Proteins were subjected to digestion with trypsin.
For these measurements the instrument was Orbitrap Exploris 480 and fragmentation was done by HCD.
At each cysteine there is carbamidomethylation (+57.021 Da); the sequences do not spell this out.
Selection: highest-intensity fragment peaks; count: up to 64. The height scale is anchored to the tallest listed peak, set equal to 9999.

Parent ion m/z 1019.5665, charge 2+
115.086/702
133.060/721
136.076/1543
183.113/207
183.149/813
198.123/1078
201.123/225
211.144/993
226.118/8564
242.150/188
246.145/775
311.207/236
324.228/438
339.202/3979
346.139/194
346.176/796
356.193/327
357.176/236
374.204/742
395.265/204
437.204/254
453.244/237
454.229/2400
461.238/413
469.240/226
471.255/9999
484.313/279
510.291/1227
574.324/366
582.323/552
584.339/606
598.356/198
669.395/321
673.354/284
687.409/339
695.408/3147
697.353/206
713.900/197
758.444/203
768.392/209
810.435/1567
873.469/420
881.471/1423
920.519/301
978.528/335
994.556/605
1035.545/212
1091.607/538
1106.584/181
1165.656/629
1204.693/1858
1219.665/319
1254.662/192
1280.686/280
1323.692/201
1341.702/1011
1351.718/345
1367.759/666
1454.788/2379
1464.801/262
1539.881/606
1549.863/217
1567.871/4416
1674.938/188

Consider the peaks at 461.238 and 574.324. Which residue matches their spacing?
Observed difference: 113.086. Matching residue: leucine or isoleucine (L/I). Residue mass: 113.084.

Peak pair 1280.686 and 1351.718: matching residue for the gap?
The spacing comes out at 71.032. That corresponds to alanine (A), residue mass 71.037.

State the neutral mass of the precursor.
Applying (m/z − 1.00728) × 2 yields 2037.118 Da.

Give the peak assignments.
133.060 is y1 +N, 246.145 is y2 +L, 374.204 is y3 +Q, 471.255 is y4 +P, 584.339 is y5 +I, 1165.656 is y10, 1280.686 is y11 +D, 1351.718 is y12 +A, 1464.801 is y13 +I, 1674.938 is y15 +PI, 201.123 is b2 +VT, 461.238 is b4 +YP, 574.324 is b5 +I, 687.409 is b6 +I, 758.444 is b7 +A, 873.469 is b8 +D, 1341.702 is b12, 1454.788 is b13 +I, 1567.871 is b14 +I, 356.193 is y3-H2O, 357.176 is y3-NH3, 453.244 is y4-H2O, 454.229 is y4-NH3, 183.113 is b2-H2O, 346.176 is b3-H2O, 669.395 is b6-H2O, 1323.692 is b12-H2O, 1549.863 is b14-H2O, 1539.881 is a14, 183.149 is internal PI-CO, 198.123 is internal PQ-CO, 211.144 is internal PI, 226.118 is internal PQ, 242.150 is internal QL, 324.228 is internal PII, 339.202 is internal IPQ, 395.265 is internal PIIA, 469.240 is internal PNKE, 484.313 is internal KEII, 510.291 is internal PIIAD, 582.323 is internal PNKEI, 695.408 is internal PNKEII, 136.076 is Y immonium

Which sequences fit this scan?
#1 VTYPIIADPNKEIIPQLN (high)

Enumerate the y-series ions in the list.
y1, y2, y3, y4, y5, y10, y11, y12, y13 and y15.